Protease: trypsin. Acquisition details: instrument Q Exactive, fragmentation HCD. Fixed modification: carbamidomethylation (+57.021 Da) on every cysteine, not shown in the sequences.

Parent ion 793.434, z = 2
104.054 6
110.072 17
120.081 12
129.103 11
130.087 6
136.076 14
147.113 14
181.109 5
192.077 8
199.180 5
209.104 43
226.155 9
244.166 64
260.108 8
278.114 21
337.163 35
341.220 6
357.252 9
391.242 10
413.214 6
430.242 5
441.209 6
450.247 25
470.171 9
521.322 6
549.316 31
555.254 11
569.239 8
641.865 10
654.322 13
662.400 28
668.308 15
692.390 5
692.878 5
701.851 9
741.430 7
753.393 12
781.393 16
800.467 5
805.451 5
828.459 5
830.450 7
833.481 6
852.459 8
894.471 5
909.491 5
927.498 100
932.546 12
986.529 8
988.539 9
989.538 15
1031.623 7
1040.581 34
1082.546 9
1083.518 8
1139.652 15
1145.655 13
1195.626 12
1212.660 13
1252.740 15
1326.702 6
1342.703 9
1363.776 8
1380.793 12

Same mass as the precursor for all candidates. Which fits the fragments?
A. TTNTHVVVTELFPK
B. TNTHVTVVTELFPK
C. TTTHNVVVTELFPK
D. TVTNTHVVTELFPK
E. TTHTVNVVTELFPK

The answer is C, TTTHNVVVTELFPK. Matching b and y ions: 13 for A, 10 for B, 16 for C, 10 for D and 13 for E.

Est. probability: 0.99
Interpreted peaks: 244.166 [y2], 450.247 [int. HNVV], 110.072 [imm. H], 147.113 [y1], 654.322 [b6], 1145.655 [y10], 1195.626 [b11], 932.546 [y8], 120.081 [imm. F], 753.393 [b7], 129.103 [y1-H2O], 555.254 [b5], 641.865 [y11++], 1082.546 [b10], 1342.703 [b12], 226.155 [y2-H2O], 852.459 [b8], 1031.623 [y9], 130.087 [y1-NH3], 833.481 [y7], 413.214 [a4], 441.209 [b4], 692.390 [y12++]